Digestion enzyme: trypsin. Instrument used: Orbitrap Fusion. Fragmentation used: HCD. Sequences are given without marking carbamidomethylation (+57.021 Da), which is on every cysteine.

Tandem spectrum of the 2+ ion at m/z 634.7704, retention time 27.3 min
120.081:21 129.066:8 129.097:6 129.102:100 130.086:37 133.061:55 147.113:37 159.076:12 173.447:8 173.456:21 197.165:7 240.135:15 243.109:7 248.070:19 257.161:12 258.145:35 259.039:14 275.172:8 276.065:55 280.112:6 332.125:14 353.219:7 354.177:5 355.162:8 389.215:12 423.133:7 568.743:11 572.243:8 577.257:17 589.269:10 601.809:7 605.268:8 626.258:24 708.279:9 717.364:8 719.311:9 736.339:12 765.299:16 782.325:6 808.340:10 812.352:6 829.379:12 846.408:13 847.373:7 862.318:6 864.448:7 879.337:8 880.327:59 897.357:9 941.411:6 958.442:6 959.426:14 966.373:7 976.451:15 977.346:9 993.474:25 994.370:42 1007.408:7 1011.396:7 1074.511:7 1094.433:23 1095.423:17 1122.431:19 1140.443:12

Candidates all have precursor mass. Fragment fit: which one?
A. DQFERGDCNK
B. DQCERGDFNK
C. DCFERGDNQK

Choice C (DCFERGDNQK). The counts of b and y ions that match are 3 for A, 3 for B and 14 for C.

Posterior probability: 0.99
Fragment annotation: 120.081 imm. F | 129.102 y1-18 | 130.086 y1-17 | 147.113 y1 | 243.109 internal NQ | 248.070 a2 | 257.161 y2-18 | 258.145 y2-17 | 275.172 y2 | 276.065 b2 | 389.215 y3 | 423.133 b3 | 568.743 y9-17(2+) | 577.257 y9(2+) | 626.258 prec-17(2+) | 708.279 b5 | 717.364 y6 | 765.299 b6 | 829.379 y7-17 | 846.408 y7 | 862.318 b7-18 | 880.327 b7 | 966.373 a8 | 976.451 y8-17 | 977.346 b8-17 | 993.474 y8 | 994.370 b8 | 1094.433 a9 | 1122.431 b9